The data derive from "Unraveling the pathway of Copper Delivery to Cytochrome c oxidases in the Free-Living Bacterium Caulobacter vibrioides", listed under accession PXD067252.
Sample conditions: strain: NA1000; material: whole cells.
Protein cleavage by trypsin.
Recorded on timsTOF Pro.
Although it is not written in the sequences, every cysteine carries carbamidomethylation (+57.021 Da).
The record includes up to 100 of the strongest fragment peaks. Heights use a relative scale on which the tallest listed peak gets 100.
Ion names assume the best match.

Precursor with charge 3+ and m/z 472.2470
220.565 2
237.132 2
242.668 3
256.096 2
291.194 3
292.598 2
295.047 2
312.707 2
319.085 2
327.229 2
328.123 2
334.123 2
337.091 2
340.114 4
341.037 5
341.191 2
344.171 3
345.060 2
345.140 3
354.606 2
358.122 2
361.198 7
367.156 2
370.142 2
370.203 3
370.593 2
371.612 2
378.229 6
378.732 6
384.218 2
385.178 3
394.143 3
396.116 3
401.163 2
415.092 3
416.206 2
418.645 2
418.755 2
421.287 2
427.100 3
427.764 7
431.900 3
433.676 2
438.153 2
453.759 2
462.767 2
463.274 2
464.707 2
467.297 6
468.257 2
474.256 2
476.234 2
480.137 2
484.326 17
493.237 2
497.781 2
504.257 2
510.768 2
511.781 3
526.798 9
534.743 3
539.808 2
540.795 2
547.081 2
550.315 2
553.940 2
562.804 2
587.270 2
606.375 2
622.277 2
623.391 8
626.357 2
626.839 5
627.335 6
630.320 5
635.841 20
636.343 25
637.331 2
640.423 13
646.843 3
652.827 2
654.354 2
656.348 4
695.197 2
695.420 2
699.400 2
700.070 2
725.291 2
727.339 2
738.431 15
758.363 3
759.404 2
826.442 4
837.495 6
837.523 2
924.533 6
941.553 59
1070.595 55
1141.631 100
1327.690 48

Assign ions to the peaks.
484.326 is y4, 242.668 is y4^2, 640.423 is y5 +R, 378.229 is y6^2 +D, 427.764 is y7^2 +V, 941.553 is y8 +S, 1070.595 is y9 +E, 1141.631 is y10 +A, 635.841 is y11^2 +E, 1327.690 is y12 +G, 345.140 is b4, 467.297 is y4-NH3, 738.431 is y6-NH3, 837.495 is y7-NH3, 418.755 is y7-H2O^2, 924.533 is y8-NH3, 462.767 is y8-NH3^2, 526.798 is y9-H2O^2, 562.804 is y10-NH3^2, 626.839 is y11-H2O^2, 468.257 is int(VDRP), 627.335 is y11-H2O^2 isotope, 636.343 is y11^2 isotope

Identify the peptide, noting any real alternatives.
SGEAESVDRPVLR
Estimated confidence: 0.99

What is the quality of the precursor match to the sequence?
The theoretical m/z is 472.2477, which gives an error of -1.4 ppm.